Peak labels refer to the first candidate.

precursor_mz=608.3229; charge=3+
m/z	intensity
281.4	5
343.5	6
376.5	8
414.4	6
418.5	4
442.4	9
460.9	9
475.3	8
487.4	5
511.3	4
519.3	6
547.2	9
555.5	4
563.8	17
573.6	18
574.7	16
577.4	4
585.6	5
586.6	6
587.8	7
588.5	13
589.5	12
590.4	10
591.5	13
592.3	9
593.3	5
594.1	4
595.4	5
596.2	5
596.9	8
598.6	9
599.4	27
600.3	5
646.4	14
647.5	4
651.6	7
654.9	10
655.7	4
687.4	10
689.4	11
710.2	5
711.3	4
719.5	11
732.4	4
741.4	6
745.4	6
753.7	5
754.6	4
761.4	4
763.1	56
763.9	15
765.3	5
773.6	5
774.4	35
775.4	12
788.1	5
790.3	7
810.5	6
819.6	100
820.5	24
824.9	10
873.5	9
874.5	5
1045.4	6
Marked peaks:
ion	m/z
y14++	819.6
y13++	763.1
y5	646.4
y12++	719.5
b15++	824.9
y11++	654.9
y4	547.2
y6	745.4
y5 M+1	647.5
Potential peptides:
- GKLSEELSAYVVEKDR: firm, 99%
PTMs: none
Calculated monoisotopic mass: 1821.9472 Da
Mass error: -0.2 ppm
Intensity explained: 32%
Cleavages seen: 8 of 15
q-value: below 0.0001
Order not fixed by the main ion series: G1-K2, E6-Y10, E13-D15

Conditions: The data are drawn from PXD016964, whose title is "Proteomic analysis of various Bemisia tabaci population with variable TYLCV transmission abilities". Sample source (organism): Bemisia tabaci. Conditions of this sample: material: whole adult insects; medium: cotton seedlings. Digestion enzyme: trypsin. Instrument = LTQ Orbitrap Velos. Expect fragment mass errors of up to 0.5 m/z.